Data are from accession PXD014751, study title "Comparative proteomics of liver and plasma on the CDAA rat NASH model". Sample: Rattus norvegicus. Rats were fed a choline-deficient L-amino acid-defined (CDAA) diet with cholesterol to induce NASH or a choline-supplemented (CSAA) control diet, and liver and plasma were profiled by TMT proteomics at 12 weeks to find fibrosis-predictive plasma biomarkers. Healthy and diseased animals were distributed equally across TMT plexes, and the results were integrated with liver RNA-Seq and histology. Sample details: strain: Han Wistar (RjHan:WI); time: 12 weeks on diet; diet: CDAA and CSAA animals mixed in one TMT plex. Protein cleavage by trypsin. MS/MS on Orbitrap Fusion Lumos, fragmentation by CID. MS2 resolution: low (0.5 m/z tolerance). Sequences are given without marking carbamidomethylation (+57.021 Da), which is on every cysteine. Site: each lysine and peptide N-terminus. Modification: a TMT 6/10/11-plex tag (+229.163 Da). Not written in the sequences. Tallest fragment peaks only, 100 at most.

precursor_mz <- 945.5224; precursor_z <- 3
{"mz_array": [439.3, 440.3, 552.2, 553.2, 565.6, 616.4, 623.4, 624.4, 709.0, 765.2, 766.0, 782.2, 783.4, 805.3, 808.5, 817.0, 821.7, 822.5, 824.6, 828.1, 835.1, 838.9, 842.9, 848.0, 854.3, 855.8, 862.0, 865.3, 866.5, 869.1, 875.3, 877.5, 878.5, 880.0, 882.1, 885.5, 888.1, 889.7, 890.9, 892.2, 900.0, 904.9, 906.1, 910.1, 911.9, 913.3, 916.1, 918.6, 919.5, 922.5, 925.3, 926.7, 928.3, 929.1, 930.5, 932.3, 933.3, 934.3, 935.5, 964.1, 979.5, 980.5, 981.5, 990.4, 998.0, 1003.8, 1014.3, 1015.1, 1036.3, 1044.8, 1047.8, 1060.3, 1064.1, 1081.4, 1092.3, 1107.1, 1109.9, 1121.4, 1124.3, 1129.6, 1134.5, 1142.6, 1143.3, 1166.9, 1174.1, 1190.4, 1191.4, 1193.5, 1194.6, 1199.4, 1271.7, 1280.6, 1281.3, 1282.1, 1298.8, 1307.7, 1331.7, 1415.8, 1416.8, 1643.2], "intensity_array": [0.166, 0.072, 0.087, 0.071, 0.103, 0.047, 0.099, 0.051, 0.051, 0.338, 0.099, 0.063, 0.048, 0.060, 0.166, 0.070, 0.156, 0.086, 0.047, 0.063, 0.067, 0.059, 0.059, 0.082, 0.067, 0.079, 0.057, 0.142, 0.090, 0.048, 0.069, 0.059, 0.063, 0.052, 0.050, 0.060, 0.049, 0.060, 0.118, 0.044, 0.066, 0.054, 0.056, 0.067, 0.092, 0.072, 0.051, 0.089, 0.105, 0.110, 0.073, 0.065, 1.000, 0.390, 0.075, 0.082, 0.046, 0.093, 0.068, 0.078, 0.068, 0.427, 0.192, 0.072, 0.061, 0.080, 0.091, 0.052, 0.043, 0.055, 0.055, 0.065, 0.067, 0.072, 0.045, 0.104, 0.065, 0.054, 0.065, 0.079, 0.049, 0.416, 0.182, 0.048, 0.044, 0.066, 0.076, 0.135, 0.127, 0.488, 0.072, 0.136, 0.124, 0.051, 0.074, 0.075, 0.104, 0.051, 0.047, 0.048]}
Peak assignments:
* 439.3 = y3
* 552.2 = y4
* 623.4 = y5
* 808.5 = y7
* 980.5 = y9
* 1193.5 = y11
* 910.1 = y17++
* 1129.6 = b9
* 565.6 = b9++
* 1415.8 = b12
* 765.2 = b13++
* 821.7 = b14++
* 878.5 = b15++
* 928.3 = b16++
* 1014.3 = b18++
* 1107.1 = b20++
* 1142.6 = b21++
* 1280.6 = b23++
* 624.4 = y5 13C
* 981.5 = y9 13C
* 1194.6 = y11 13C
* 1416.8 = b12 13C
Proposed sequence: LLSPAASFITGQLINVDGGQALYTR 0.99
Elemental formula: C125[13C]4H209N32[15N]O38
Mass error: -3.1 ppm
Protein's organism: Rattus norvegicus
Precursor neutral mass: 2833.545 Da